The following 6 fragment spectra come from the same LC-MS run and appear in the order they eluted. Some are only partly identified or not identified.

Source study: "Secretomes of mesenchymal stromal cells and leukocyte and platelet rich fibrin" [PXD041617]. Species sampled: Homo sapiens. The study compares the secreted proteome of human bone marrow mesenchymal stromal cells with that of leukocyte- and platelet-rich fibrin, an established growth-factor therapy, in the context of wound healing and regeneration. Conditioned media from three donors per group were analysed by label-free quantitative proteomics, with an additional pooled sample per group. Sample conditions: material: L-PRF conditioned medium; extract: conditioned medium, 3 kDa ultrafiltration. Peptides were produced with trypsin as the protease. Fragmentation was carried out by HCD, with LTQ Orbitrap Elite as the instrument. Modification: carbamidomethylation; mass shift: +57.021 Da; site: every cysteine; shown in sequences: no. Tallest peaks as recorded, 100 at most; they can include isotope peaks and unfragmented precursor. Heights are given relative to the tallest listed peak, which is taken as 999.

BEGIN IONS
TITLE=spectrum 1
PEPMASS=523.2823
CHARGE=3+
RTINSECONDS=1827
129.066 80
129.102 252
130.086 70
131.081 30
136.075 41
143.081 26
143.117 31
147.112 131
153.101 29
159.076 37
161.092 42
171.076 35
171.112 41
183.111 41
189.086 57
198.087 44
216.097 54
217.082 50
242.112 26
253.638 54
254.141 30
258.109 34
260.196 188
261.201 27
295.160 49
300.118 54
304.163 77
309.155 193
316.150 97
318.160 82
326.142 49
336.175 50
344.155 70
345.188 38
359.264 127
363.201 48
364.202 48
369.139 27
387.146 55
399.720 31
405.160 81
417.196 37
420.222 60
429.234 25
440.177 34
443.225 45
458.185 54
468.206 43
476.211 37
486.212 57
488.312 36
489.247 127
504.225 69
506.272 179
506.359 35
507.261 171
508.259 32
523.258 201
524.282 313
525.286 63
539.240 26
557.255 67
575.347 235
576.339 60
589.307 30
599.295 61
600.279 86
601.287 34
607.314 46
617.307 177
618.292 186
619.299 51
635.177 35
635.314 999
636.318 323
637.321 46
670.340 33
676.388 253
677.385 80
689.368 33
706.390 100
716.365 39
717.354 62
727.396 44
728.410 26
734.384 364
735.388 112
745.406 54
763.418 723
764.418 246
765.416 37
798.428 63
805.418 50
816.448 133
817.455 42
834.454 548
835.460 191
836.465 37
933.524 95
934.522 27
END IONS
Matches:
- KYAGSQVASTSEVLK (99%)
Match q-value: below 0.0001
Peak annotations: {"129.066": "int(AG)", "129.102": "y(1)-H2O", "130.086": "y(1)-NH3", "131.081": "int(AS-CO)", "136.075": "immonium Y", "143.117": "int(VA-CO)", "147.112": "y(1)", "159.076": "int(AS)", "161.092": "int(ST-CO)", "171.076": "int(ST-H2O)", "171.112": "int(VA)", "189.086": "int(ST)", "198.087": "int(SQ-H2O)", "216.097": "int(SQ)", "217.082": "int(SE)", "260.196": "y(2)", "261.201": "y(2) iso1", "309.155": "b(6)-H2O++", "316.150": "int(SEV)", "318.160": "b(6)++", "344.155": "int(AGSQ)", "345.188": "b(3)-H2O", "359.264": "y(3)", "363.201": "b(3)", "405.160": "int(STSE)", "417.196": "int(TSEV)", "420.222": "b(4)", "429.234": "int(SEVL)", "488.312": "y(4)", "489.247": "b(5)-H2O", "507.261": "b(5)", "607.314": "a(6)", "617.307": "b(6)-H2O", "618.292": "b(6)-NH3", "619.299": "b(6)-NH3 iso1", "635.314": "b(6)", "636.318": "b(6) iso1", "637.321": "b(6) iso2", "676.388": "y(6)", "706.390": "a(7)", "716.365": "b(7)-H2O", "717.354": "b(7)-NH3", "734.384": "b(7)", "735.388": "b(7) iso1", "745.406": "y(7)-H2O", "763.418": "y(7)", "764.418": "y(7) iso1", "765.416": "y(7) iso2", "805.418": "b(8)", "816.448": "y(8)-H2O", "817.455": "y(8)-H2O iso1", "834.454": "y(8)", "835.460": "y(8) iso1", "836.465": "y(8) iso2", "933.524": "y(9)", "934.522": "y(9) iso1"}

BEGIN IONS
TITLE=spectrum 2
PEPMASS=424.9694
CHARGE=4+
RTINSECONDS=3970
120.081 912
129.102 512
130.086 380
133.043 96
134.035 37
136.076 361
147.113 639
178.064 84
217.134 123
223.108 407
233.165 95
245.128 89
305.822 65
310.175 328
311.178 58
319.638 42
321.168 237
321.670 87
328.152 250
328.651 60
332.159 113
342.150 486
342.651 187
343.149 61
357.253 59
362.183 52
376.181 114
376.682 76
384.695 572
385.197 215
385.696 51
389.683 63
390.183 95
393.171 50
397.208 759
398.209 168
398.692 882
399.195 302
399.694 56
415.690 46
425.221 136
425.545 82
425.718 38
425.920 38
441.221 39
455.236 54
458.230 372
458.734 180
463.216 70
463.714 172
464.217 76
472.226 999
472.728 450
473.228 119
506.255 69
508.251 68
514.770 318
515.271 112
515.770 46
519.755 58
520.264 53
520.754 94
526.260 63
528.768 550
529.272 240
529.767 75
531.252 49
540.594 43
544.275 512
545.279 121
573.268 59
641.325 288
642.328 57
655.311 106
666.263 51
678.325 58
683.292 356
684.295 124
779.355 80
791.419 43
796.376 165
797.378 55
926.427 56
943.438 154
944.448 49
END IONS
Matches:
- CKEQHLFLPFSYK (99%)
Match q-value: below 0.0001
Peak annotations: {"120.081": "immonium F", "129.102": "y(1)-H2O", "130.086": "y(1)-NH3", "133.043": "a(1)", "136.076": "immonium Y", "147.113": "y(1)", "217.134": "int(PF-CO)", "245.128": "int(PF)", "310.175": "y(2)", "311.178": "y(2) iso1", "321.168": "y(5)++", "321.670": "y(5)++ iso1", "332.159": "int(PFS)", "342.150": "b(5)++", "342.651": "b(5)++ iso1", "389.683": "b(6)-H2O++", "390.183": "a(3)", "397.208": "y(3)", "398.209": "y(3) iso1", "398.692": "b(6)++", "399.195": "b(6)++ iso1", "399.694": "b(6)++ iso2", "463.216": "b(7)-H2O++", "463.714": "b(7)-NH3++", "464.217": "b(7)-NH3++ iso1", "472.226": "b(7)++", "472.728": "b(7)++ iso1", "473.228": "b(7)++ iso2", "508.251": "int(EQHL)", "526.260": "y(4)-H2O", "528.768": "b(8)++", "529.272": "b(8)++ iso1", "544.275": "y(4)", "545.279": "y(4) iso1", "641.325": "y(5)", "642.328": "y(5) iso1", "666.263": "b(5)-NH3", "683.292": "b(5)", "684.295": "b(5) iso1", "779.355": "b(6)-NH3", "796.376": "b(6)", "797.378": "b(6) iso1", "943.438": "b(7)", "944.448": "b(7) iso1"}

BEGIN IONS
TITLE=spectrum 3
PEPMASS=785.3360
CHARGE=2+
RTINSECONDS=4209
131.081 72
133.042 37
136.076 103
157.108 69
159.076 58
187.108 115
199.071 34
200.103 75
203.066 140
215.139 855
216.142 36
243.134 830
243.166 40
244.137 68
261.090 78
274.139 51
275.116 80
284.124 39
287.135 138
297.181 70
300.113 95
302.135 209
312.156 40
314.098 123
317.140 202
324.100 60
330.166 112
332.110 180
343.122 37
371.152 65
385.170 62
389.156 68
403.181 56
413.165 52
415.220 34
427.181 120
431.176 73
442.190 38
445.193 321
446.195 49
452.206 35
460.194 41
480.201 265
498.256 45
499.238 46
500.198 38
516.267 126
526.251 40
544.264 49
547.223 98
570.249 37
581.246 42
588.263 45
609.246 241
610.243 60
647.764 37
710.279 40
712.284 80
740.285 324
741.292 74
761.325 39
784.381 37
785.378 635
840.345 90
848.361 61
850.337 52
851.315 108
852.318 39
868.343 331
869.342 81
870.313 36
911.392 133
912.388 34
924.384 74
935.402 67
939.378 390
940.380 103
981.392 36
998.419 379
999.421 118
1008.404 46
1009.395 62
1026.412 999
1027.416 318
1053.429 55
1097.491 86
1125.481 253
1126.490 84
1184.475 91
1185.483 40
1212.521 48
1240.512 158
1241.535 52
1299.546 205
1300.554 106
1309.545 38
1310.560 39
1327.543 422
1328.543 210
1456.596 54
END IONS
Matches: unidentified

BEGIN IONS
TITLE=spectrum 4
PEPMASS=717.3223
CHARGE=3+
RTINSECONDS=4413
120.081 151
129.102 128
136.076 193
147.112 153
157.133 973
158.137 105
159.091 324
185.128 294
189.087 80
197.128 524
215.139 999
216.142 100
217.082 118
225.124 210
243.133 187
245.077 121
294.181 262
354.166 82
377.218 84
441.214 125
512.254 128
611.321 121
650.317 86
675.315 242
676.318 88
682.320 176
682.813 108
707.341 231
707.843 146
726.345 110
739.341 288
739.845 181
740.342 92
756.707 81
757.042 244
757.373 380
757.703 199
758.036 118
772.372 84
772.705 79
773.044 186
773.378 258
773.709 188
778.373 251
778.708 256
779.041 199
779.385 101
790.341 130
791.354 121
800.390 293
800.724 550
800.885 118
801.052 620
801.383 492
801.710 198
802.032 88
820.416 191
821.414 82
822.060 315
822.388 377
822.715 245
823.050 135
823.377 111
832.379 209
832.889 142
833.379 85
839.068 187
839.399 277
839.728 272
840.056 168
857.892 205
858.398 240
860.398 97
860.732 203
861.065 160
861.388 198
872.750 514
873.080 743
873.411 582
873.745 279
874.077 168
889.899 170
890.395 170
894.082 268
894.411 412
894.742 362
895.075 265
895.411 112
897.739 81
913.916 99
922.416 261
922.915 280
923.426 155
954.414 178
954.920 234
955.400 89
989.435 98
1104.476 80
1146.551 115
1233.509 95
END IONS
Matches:
- ELEDWNGRTSTADYAM(ox)FK (99%)
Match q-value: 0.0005
Peak annotations: {"120.081": "immonium F", "129.102": "y(1)-H2O", "136.076": "immonium Y", "147.112": "y(1)", "159.091": "immonium W", "215.139": "a(2)", "216.142": "a(2) iso1", "225.124": "b(2)-H2O", "243.133": "b(2)", "294.181": "y(2)", "354.166": "b(3)-H2O", "377.218": "y(3)-CH4SO", "441.214": "y(3)", "512.254": "y(4)", "611.321": "y(5)-CH4SO", "650.317": "y(12)-CH4SO++", "675.315": "y(5)", "676.318": "y(5) iso1", "682.320": "y(12)++", "707.341": "y(13)-CH4SO++", "707.843": "y(13)-CH4SO++ iso1", "726.345": "y(6)-CH4SO", "739.341": "y(13)++", "739.845": "y(13)++ iso1", "740.342": "y(13)++ iso2", "790.341": "y(6)", "832.379": "y(14)++", "857.892": "y(15)-CH4SO++", "858.398": "y(15)-CH4SO++ iso1", "861.388": "y(7)", "889.899": "y(15)++", "890.395": "y(15)++ iso1", "922.416": "y(16)-CH4SO++", "922.915": "y(16)-CH4SO++ iso1", "954.414": "y(16)++", "954.920": "y(16)++ iso1"}

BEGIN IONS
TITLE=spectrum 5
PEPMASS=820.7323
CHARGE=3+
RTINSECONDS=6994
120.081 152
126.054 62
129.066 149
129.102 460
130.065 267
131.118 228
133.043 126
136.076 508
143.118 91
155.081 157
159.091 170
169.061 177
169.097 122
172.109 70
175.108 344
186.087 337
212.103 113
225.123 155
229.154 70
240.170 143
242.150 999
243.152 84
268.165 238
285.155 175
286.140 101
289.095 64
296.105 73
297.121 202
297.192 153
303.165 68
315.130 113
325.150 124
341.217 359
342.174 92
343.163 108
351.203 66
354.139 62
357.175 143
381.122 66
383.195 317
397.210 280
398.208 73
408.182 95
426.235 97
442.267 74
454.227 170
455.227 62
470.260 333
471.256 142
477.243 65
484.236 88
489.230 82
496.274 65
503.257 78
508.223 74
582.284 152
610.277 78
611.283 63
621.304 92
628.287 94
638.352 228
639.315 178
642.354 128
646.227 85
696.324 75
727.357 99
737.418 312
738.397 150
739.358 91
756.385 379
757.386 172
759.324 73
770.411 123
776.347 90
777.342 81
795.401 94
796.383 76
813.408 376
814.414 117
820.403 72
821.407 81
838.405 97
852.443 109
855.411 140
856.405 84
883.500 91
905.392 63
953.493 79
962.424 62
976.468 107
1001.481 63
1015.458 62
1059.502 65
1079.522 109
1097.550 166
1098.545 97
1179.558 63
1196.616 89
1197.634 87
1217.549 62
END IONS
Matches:
- LQVEPAVDTSGVQCYGPGIEGQGV (99%)
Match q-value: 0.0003
Peak annotations: {"133.043": "immonium C(cam)", "136.076": "immonium Y", "175.108": "y(2)", "212.103": "int(GPG)", "225.123": "b(2)-NH3", "242.150": "b(2)", "243.152": "b(2) iso1", "268.165": "int(PAV)", "285.155": "y(3)-H2O", "286.140": "y(3)-NH3", "297.121": "int(EGQ-H2O)", "303.165": "y(3)", "315.130": "int(EGQ)", "341.217": "b(3)", "342.174": "y(4)-H2O", "343.163": "y(4)-NH3", "357.175": "int(QVE)", "381.122": "int(CYG)", "383.195": "int(PAVD)", "397.210": "int(VEPA)", "442.267": "a(4)", "454.227": "int(QVEP)", "455.227": "int(QVEP) iso1", "470.260": "b(4)", "484.236": "int(PAVDT)", "489.230": "y(5)", "582.284": "int(PGIEGQ)", "638.352": "b(6)", "737.418": "b(7)", "739.358": "y(8)-NH3", "756.385": "y(8)", "757.386": "y(8) iso1", "795.401": "y(9)-H2O", "796.383": "y(9)-NH3", "813.408": "y(9)", "814.414": "y(9) iso1", "852.443": "b(8)", "953.493": "b(9)", "976.468": "y(10)", "1097.550": "b(11)", "1098.545": "b(11) iso1", "1196.616": "b(12)"}

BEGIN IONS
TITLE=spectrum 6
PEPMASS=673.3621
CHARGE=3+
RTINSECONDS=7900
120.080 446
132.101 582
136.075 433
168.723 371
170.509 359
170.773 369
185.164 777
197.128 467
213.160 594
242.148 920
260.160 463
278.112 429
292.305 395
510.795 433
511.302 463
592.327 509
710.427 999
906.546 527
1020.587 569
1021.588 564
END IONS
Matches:
- LVLNRNPVNYFAEVEQI (45%)
- LVLNRNPVNYFAEVEQL (45%)
Leucine and isoleucine cannot be told apart here.
Peak annotations (first sequence): {"120.080": "immonium F", "132.101": "y(1)", "136.075": "immonium Y", "185.164": "a(2)", "197.128": "int(PV)", "213.160": "b(2)", "242.148": "y(2)-H2O", "260.160": "y(2)", "278.112": "int(NY)", "510.795": "b(9)++", "592.327": "b(10)++", "710.427": "b(6)", "906.546": "b(8)", "1020.587": "b(9)", "1021.588": "b(9) iso1"}